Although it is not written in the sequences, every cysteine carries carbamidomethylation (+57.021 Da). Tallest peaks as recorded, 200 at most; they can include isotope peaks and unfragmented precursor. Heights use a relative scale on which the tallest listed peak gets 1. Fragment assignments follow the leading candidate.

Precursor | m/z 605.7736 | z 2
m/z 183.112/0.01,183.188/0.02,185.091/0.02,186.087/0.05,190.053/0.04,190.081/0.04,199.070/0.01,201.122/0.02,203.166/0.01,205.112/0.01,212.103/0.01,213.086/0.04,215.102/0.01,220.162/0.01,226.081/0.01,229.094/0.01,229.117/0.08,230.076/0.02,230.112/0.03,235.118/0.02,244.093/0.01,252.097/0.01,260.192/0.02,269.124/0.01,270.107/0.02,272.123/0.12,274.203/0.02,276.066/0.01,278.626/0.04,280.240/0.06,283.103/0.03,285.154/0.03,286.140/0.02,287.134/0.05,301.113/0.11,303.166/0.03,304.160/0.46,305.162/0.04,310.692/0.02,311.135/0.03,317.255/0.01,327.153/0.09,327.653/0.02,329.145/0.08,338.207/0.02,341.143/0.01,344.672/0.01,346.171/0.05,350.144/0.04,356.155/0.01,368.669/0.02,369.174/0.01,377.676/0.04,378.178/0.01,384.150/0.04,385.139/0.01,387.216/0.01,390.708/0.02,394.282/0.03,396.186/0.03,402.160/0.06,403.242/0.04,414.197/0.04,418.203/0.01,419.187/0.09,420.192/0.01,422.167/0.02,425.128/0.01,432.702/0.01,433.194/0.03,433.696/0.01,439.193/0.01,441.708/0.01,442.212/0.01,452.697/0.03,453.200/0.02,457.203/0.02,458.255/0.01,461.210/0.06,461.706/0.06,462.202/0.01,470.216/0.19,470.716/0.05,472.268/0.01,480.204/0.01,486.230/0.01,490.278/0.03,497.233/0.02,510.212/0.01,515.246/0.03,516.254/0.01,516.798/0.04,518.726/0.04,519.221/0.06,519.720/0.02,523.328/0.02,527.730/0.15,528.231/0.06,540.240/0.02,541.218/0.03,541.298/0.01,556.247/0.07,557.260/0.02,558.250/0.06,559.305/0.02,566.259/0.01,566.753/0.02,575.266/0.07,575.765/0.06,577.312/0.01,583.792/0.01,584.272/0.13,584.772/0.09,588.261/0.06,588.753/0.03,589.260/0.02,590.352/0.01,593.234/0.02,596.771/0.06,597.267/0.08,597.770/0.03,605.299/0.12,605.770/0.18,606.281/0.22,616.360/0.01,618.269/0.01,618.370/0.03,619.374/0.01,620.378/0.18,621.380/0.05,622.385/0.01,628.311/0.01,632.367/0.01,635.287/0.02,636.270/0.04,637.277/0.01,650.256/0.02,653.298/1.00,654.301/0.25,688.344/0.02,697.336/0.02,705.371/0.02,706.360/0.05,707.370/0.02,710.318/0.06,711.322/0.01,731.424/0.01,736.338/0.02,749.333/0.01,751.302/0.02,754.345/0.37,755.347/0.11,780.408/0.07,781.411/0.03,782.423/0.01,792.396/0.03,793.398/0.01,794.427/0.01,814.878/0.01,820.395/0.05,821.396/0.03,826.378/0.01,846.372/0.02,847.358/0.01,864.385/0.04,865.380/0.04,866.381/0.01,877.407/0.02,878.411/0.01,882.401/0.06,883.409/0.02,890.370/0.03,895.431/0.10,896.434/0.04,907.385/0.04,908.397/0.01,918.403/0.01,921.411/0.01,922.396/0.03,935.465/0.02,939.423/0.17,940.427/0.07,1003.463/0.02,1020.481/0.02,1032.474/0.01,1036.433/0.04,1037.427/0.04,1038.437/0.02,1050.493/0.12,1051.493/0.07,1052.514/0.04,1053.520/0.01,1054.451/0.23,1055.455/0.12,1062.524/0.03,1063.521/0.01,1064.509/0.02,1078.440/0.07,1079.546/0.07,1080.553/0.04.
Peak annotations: 304.16 (y2), 419.19 (y3), 556.25 (y4), 653.30 (y5), 327.15 (y5^2), 754.35 (y6), 377.68 (y6^2), 882.40 (y7), 441.71 (y7^2), 939.42 (y8), 470.22 (y8^2), 1054.45 (y9), 527.73 (y9^2), 272.12 (b2), 329.15 (b3), 457.20 (b4), 558.25 (b5), 907.39 (b8), 1036.43 (b9), 287.13 (y2-NH3), 402.16 (y3-NH3), 635.29 (y5-H2O), 636.27 (y5-NH3), 736.34 (y6-H2O), 368.67 (y6-H2O^2), 432.70 (y7-H2O^2), 433.19 (y7-NH3^2), 921.41 (y8-H2O), 922.40 (y8-NH3), 461.21 (y8-H2O^2), 461.71 (y8-NH3^2), 1037.43 (y9-NH3), 519.22 (y9-NH3^2), 311.14 (b3-H2O), 439.19 (b4-H2O), 540.24 (b5-H2O), 596.77 (prec-H2O^2), 597.27 (prec-NH3^2), 605.77 (prec^2), 186.09 (int(GQ)), 212.10 (int(QT-H2O)), 230.11 (int(QT)), 235.12 (int(PH)), 301.11 (int(DGQ)), 350.14 (int(PHD)), 305.16 (y2+i), 327.65 (y5^2+i), 369.17 (y6-H2O^2+i), 378.18 (y6^2+i), 420.19 (y3+i), 433.70 (y7-NH3^2+i), 442.21 (y7^2+i), 470.72 (y8^2+i), 519.72 (y9-NH3^2+i), 528.23 (y9^2+i), 597.77 (prec-NH3^2+i), 637.28 (y5-NH3+i), 654.30 (y5+i), 755.35 (y6+i), 883.41 (y7+i), 940.43 (y8+i), 1038.44 (y9-NH3+i), 1055.46 (y9+i)
Putative IDs:
  [Carbamyl]-LDGQTPHDER | very strong, 99%
Modified residues: carbamylation on the N-terminus
Chemical formula: C48H75N17O20
Calculated monoisotopic mass: 1209.5374 Da
Bonds covered: 9 of 9
Protein's organism: Homo sapiens
Order not shown by the fragments: none

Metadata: The sample was obtained from Homo sapiens. Sample details: strain: BT-474; material: cultured breast cancer cells; extract: full proteome, hydrophilic strong anion exchange fractionation; fraction: 14. Cleaved with trypsin. These are HCD spectra.